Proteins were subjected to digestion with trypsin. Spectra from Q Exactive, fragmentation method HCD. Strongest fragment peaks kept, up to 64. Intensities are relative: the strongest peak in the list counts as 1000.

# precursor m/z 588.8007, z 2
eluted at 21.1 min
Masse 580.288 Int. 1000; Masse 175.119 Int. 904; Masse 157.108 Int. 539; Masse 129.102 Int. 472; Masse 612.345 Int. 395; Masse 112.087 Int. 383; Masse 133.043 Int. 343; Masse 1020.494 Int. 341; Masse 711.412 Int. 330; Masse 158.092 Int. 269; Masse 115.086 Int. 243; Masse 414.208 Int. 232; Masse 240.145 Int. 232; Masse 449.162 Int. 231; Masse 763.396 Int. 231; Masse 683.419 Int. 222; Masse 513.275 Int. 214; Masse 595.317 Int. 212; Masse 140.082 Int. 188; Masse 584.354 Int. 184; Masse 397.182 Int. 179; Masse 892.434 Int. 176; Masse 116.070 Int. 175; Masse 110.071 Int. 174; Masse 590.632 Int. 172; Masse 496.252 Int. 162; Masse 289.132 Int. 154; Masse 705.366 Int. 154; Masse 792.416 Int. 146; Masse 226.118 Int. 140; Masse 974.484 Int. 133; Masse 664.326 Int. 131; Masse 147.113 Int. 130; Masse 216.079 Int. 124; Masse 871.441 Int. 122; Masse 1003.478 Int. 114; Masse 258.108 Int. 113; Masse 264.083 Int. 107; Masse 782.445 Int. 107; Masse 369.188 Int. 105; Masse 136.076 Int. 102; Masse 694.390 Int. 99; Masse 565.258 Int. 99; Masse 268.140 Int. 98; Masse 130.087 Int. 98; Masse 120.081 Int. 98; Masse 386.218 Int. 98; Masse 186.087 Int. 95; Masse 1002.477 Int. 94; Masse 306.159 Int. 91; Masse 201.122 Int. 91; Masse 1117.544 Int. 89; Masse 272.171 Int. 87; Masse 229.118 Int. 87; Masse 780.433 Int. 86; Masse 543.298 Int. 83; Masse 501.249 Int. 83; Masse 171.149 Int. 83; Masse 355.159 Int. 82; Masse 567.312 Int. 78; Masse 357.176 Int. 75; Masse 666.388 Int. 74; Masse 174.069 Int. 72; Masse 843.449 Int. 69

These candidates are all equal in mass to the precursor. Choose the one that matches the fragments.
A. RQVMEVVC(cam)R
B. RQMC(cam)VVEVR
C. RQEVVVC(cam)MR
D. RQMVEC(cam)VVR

Chosen: C (RQEVVVC(cam)MR).

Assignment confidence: 99%
Ion assignments:
imm R-NH3	112.087
imm C(cam)	133.043
y1-H2O	157.108
y1-NH3	158.092
y1	175.119
internal-EV-CO	201.122
internal-EV	229.118
internal-QE	258.108
b2-NH3	268.140
y2-NH3	289.132
y2	306.159
internal-QEV	357.176
a3	386.218
b3-NH3	397.182
b3	414.208
y3-NH3	449.162
b4-NH3	496.252
b4	513.275
y4	565.258
parent-NH3++	580.288
a5	584.354
b5-NH3	595.317
b5	612.345
y5	664.326
a6	683.419
b6-NH3	694.390
b6	711.412
y6	763.396
a7	843.449
b7	871.441
y7	892.434
a8	974.484
b8	1002.477
b8 isotope	1003.478
y8	1020.494